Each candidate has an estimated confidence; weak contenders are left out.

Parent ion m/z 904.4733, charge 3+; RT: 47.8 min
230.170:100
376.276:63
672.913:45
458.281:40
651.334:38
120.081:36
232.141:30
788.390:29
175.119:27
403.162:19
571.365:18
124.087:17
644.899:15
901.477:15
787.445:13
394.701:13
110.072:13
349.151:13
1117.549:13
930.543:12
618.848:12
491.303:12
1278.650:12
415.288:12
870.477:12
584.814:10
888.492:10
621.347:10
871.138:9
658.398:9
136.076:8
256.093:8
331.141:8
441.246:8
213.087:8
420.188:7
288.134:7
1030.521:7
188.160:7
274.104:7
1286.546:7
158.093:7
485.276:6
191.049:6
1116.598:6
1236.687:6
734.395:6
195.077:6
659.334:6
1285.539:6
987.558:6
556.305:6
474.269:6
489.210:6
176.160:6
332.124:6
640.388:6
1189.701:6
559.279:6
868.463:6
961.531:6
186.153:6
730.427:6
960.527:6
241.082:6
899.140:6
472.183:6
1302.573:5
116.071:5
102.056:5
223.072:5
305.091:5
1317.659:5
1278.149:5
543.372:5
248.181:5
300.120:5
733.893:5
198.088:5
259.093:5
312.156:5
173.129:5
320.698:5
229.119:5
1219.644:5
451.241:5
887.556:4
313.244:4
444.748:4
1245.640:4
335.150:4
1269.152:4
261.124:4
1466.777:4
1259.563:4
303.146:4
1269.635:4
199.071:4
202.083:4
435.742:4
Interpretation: [TMT6plex]-K[Succinyl]LSETVEETEGNSFK[TMT6plex]LEGR 0.90
PTMs: a TMT 6/10/11-plex tag on the N-terminus, succinylation on K1 and a TMT 6/10/11-plex tag on K15 | Precursor mass error: -3.2 ppm | Bonds covered: 12 of 18 | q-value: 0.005 | Protein: Titin (Ttn, A2ASS6) | Position in protein: 9142-9160 | Taxon: Mus musculus | Residues whose order the peaks leave open: T9-E10, G11-K15, L16-E17
Peak assignments: 175.12 y1, 232.14 y2, 474.27 y4, 1236.69 y9, 618.85 y9 2+, 1466.78 y11, 733.89 y11 2+, 458.28 b1, 571.37 b2, 658.40 b3, 787.45 b4, 888.49 b5, 444.75 b5 2+, 987.56 b6, 1116.60 b7, 1245.64 b8, 1269.15 b18 2+, 158.09 y1-NH3, 640.39 b3-H2O, 320.70 b3-H2O 2+, 870.48 b5-H2O, 435.74 b5-H2O 2+, 485.28 b6-H2O 2+, 543.37 a2, 331.14 internal NSF-H2O, 349.15 internal NSF, 102.06 immonium E, 120.08 immonium F, 230.17 intact tag, 734.40 y11 2+ iso1

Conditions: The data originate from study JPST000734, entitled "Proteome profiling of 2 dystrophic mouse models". Sample origin: Mus musculus. The proteins underwent trypsin digestion. The fragmentation method was HCD, and the measurements were made on Q Exactive.